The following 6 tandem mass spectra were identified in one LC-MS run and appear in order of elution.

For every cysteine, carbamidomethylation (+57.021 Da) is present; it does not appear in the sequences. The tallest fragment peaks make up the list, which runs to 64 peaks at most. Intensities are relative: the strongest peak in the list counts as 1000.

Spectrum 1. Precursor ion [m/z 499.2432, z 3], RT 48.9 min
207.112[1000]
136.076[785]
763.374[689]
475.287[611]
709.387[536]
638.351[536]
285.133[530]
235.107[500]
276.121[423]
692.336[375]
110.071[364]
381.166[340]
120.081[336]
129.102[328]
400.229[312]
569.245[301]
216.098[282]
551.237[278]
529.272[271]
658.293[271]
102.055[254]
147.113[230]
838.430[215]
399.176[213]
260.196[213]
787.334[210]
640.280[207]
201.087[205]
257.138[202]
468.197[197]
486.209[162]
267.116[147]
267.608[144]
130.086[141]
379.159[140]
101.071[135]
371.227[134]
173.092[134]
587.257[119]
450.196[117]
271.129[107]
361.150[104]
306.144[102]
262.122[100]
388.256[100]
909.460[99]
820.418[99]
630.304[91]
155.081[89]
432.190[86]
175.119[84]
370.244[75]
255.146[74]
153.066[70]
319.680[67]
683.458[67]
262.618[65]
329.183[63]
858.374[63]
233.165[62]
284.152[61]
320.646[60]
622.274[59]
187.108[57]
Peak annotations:
* 147.113 = y1
* 260.196 = y2
* 388.256 = y3
* 475.287 = y4
* 638.351 = y5
* 319.680 = y5^2+
* 709.387 = y6
* 838.430 = y7
* 909.460 = y8
* 285.133 = b2
* 399.176 = b3
* 486.209 = b4
* 587.257 = b5
* 658.293 = b6
* 787.334 = b7
* 858.374 = b8
* 129.102 = y1-18
* 130.086 = y1-17
* 370.244 = y3-18
* 371.227 = y3-17
* 820.418 = y7-18
* 381.166 = b3-18
* 468.197 = b4-18
* 569.245 = b5-18
* 640.280 = b6-18
* 320.646 = b6-18^2+
* 257.138 = a2
* 155.081 = internal TA-18
* 173.092 = internal TA
* 201.087 = internal AE
* 207.112 = internal AY-28
* 216.098 = internal SQ
* 235.107 = internal AY
* 329.183 = internal SQI
* 361.150 = internal YSQ-18
* 379.159 = internal YSQ
* 450.196 = internal FNST
* 101.071 = imm(Q)
* 102.055 = imm(E)
* 110.071 = imm(H)
* 120.081 = imm(F)
* 136.076 = imm(Y)
Peptide call: HFNSTAEAYSQIK
Conf.: 99%
Alternative assignments: nothing close
PTMs: none | Matched intensity: 74% | Observed mass: 1494.708 Da | Residues the ladder does not order: H1-F2

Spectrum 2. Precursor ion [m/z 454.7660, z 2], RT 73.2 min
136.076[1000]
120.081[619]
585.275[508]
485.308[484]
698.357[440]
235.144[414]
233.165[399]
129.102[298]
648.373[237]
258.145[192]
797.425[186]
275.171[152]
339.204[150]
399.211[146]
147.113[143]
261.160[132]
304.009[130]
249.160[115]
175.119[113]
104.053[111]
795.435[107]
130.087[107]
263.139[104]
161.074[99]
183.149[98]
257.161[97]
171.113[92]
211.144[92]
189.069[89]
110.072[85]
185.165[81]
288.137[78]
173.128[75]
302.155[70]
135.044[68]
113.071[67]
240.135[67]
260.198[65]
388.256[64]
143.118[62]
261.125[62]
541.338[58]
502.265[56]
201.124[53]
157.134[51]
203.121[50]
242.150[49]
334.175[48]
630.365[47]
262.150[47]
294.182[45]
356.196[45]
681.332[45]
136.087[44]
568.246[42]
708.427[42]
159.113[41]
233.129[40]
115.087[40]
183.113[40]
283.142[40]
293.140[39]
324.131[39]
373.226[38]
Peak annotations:
* 147.113 = y1
* 275.171 = y2
* 388.256 = y3
* 485.308 = y4
* 648.373 = y5
* 795.435 = y6
* 261.160 = b2
* 129.102 = y1-18
* 130.087 = y1-17
* 257.161 = y2-18
* 258.145 = y2-17
* 233.165 = a2
* 183.149 = internal PL-28
* 211.144 = internal PL
* 233.129 = internal YP-28
* 242.150 = internal LQ
* 261.125 = internal YP
* 339.204 = internal PLQ
* 502.265 = internal YPLQ
* 120.081 = imm(F)
* 136.076 = imm(Y)
Peptide call: IFYPLQK
Conf.: 99%
Alternative assignments: nothing close
PTMs: none | Matched intensity: 52% | Observed mass: 907.517 Da | Residues the ladder does not order: none
Looks chimeric with: VYIGMVIGEHSR/3 at m/z 454.24, with y1 175.119, y2 262.150, b2 263.139, y3 399.211, y5 585.275, y6 698.357, y7 797.425

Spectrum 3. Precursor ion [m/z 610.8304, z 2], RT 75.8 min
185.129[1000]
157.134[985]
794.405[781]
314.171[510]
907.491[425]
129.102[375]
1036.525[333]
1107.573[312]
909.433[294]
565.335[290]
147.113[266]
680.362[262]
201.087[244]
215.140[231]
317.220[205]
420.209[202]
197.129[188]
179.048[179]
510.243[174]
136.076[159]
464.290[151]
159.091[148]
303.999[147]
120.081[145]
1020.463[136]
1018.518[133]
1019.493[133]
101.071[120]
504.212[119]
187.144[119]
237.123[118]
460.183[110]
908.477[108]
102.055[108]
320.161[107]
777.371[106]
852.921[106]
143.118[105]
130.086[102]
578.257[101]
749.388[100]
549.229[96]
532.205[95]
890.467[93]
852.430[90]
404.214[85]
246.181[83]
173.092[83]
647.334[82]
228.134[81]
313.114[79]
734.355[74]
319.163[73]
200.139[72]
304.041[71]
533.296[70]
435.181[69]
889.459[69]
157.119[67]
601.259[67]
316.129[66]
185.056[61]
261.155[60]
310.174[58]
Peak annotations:
* 147.113 = y1
* 246.181 = y2
* 317.220 = y3
* 464.290 = y4
* 565.335 = y5
* 680.362 = y6
* 794.405 = y7
* 907.491 = y8
* 1036.525 = y9
* 1107.573 = y10
* 185.129 = b2
* 314.171 = b3
* 129.102 = y1-18
* 130.086 = y1-17
* 777.371 = y7-17
* 890.467 = y8-17
* 1018.518 = y9-18
* 157.134 = a2
* 173.092 = internal AE-28
* 200.139 = internal IN-28
* 201.087 = internal AE
* 228.134 = internal IN
* 320.161 = internal TFA
* 102.055 = imm(E)
* 120.081 = imm(F)
Peptide call: IAEINDTFAVK
Conf.: 99%
Alternative assignments: nothing close
PTMs: none | Matched intensity: 62% | Observed mass: 1219.646 Da | Residues the ladder does not order: none

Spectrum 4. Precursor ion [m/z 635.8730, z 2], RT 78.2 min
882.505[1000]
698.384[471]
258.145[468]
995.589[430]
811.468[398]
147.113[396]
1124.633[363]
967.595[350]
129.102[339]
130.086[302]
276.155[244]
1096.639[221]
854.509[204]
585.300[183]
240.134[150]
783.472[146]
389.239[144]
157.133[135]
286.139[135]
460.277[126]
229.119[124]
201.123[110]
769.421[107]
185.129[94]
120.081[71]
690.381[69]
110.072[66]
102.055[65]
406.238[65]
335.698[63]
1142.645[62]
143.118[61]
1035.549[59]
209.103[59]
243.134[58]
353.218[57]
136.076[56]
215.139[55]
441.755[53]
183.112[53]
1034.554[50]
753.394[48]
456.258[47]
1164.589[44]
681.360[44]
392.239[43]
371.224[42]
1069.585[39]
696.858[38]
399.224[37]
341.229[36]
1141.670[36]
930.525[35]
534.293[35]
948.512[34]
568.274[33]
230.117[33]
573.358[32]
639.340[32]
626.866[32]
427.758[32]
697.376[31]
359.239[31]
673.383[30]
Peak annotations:
* 147.113 = y1
* 276.155 = y2
* 389.239 = y3
* 460.277 = y4
* 573.358 = y5
* 185.129 = b2
* 341.229 = b3
* 456.258 = b4
* 585.300 = b5
* 698.384 = b6
* 811.468 = b7
* 406.238 = b7^2+
* 882.505 = b8
* 441.755 = b8^2+
* 995.589 = b9
* 1124.633 = b10
* 129.102 = y1-18
* 130.086 = y1-17
* 258.145 = y2-18
* 1069.585 = y9-17
* 568.274 = b5-17
* 681.360 = b6-17
* 157.133 = a2
* 783.472 = a7
* 854.509 = a8
* 967.595 = a9
* 1096.639 = a10
* 626.866 = p-18^2+
* 215.139 = internal EI-28
* 243.134 = internal EI
* 102.055 = imm(E)
Peptide call: AIRDEIIALEK
Conf.: 99%
Alternative assignments: nothing close
PTMs: none | Matched intensity: 77% | Observed mass: 1269.731 Da | Residues the ladder does not order: A1-I2

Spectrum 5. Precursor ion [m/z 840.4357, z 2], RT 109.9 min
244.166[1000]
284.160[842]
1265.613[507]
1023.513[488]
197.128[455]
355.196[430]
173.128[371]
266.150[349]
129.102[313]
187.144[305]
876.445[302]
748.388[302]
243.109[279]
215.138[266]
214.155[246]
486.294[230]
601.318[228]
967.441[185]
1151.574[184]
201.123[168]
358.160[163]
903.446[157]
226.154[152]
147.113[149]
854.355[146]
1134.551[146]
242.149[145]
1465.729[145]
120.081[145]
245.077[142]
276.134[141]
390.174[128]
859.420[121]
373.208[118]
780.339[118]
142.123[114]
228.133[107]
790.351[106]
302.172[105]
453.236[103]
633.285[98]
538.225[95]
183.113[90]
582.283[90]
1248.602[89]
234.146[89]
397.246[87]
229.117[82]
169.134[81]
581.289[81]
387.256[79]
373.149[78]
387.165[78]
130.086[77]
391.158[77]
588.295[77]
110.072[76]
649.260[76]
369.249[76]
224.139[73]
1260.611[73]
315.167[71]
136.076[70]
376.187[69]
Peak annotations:
* 147.113 = y1
* 244.166 = y2
* 373.208 = y3
* 486.294 = y4
* 601.318 = y5
* 748.388 = y6
* 876.445 = y7
* 1023.513 = y8
* 1151.574 = y9
* 1265.613 = y10
* 1465.729 = y12
* 215.138 = b2
* 302.172 = b3
* 129.102 = y1-18
* 130.086 = y1-17
* 226.154 = y2-18
* 355.196 = y3-18
* 859.420 = y7-17
* 1134.551 = y9-17
* 197.128 = b2-18
* 284.160 = b3-18
* 397.246 = b4-18
* 187.144 = a2
* 173.128 = internal SI-28
* 183.113 = internal SI-18
* 201.123 = internal SI
* 228.133 = internal IN
* 229.117 = internal DI
* 243.109 = internal NQ
* 276.134 = internal QF
* 315.167 = internal SIN
* 358.160 = internal DIE
* 376.187 = internal FDI
* 390.174 = internal NQF
* 391.158 = internal QFD
* 538.225 = internal FQFD
* 120.081 = imm(F)
Peptide call: ITSINQFQFDIEPK
Conf.: 99%
Alternative assignments: nothing close
PTMs: none | Matched intensity: 74% | Observed mass: 1678.857 Da | Residues the ladder does not order: I1-T2

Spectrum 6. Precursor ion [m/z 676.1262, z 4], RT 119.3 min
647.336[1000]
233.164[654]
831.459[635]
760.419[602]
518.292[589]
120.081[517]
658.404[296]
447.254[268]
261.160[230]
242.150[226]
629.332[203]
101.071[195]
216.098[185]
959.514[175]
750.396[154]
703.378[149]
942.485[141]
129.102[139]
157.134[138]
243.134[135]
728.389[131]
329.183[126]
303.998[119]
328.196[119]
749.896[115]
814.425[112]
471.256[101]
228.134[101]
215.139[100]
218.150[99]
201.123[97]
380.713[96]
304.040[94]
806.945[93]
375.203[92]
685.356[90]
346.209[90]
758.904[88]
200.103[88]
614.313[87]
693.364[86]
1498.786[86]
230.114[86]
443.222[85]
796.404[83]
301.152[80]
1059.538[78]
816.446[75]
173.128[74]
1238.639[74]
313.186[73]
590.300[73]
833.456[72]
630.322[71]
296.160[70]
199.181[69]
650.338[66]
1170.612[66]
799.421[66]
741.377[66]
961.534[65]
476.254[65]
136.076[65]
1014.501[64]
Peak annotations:
* 218.150 = y2
* 346.209 = y3
* 447.254 = y4
* 518.292 = y5
* 647.336 = y6
* 760.419 = y7
* 380.713 = y7^2+
* 831.459 = y8
* 959.514 = y9
* 261.160 = b2
* 375.203 = b3
* 476.254 = b4
* 590.300 = b5
* 703.378 = b6
* 1059.538 = b9
* 758.904 = b13^2+
* 129.102 = y1-18
* 201.123 = y2-17
* 328.196 = y3-18
* 329.183 = y3-17
* 629.332 = y6-18
* 814.425 = y8-17
* 942.485 = y9-17
* 471.256 = y9-18^2+
* 1170.612 = b10-17
* 650.338 = b11-17^2+
* 1498.786 = b13-18
* 749.896 = b13-18^2+
* 750.396 = b13-17^2+
* 233.164 = a2
* 200.103 = internal QA
* 215.139 = internal EL-28
* 216.098 = internal NT
* 228.134 = internal IN
* 230.114 = internal TQ
* 242.150 = internal LQ
* 243.134 = internal EL
* 301.152 = internal ATQ
* 313.186 = internal LQA
* 443.222 = internal INTN
* 101.071 = imm(Q)
* 120.081 = imm(F)
Peptide call: FINTNLLNEKELSILQAIEATQAK
Conf.: 99%
Alternative assignments: nothing close
PTMs: none | Matched intensity: 80% | Observed mass: 2700.476 Da | Residues the ladder does not order: F1-I2, L7-E9, K10-S13, A23-K24

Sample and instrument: Organism of origin: Helicobacter cinaedi CCUG 18818 = ATCC BAA-847. Sample details: strain: ATCC BAA-847. Digestion of the proteins employed trypsin. Acquisition instrument: Q Exactive HF.